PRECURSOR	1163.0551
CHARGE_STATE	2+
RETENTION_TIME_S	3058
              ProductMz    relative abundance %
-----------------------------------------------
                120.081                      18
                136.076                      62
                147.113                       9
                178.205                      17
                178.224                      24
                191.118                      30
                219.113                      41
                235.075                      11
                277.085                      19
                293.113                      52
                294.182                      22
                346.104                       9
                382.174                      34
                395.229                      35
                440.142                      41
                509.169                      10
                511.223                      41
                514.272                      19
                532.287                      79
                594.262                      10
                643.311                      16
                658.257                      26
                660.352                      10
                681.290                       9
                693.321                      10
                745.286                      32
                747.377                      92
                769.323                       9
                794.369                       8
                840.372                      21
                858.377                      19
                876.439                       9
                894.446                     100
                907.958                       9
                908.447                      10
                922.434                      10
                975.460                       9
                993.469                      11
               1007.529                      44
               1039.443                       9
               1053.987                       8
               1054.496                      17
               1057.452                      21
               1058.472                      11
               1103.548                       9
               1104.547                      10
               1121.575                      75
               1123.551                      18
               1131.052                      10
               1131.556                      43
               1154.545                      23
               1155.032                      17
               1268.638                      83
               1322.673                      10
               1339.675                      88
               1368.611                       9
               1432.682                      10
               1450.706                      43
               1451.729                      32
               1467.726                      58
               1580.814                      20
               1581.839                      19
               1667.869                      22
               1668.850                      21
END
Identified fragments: y1 147.11; y2 294.18; y3 395.23; y4 532.29; y5 660.35; y6 747.38; y7 894.45; y8 1007.53; y9 1121.58; y10 1268.64; y11 1339.68; y12 1467.73; y13 1580.81; y14 1667.87; y15^2 907.96; y17^2 1053.99; b2 219.11; b3 382.17; b4 511.22; b5 658.26; b6 745.29; b7 858.38; b9 1057.45; y4-H2O 514.27; y5-NH3 643.31; y7-H2O 876.44; y9-H2O 1103.55; y9-NH3 1104.55; y11-NH3 1322.67; y12-NH3 1450.71; b5-CH4SO 594.26; b6-CH4SO 681.29; b7-CH4SO 794.37; b7-H2O 840.37; b8-CH4SO 922.43; b9-CH4SO 993.47; b9-H2O 1039.44; a2 191.12; p-CH4SO^2 1131.05; p-NH3^2 1154.55; M[Oxidation]S internal 235.08; EM[Oxidation] internal 277.09; YE internal 293.11; YEM[Oxidation] internal 440.14; F immonium 120.08; Y immonium 136.08; y15^2+i 908.45; y17^2+i 1054.50; b9+i 1058.47; p-NH3^2+i 1155.03; y12-NH3+i 1451.73; y13+i 1581.84; y14+i 1668.85
Hits:
  AFYEM[Oxidation]SLQAFNIFSQHTFK, high
Precursor mass error: +0.9 ppm
Explained intensity: 90%
Cleavages seen: 17 of 18
Observed mass: 2324.096 Da

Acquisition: Sample conditions: run type: standard; material: synthetic tryptic peptide pool. Fragmentation by HCD; spectra measured on Orbitrap Fusion ETD. Material: synthetic peptides.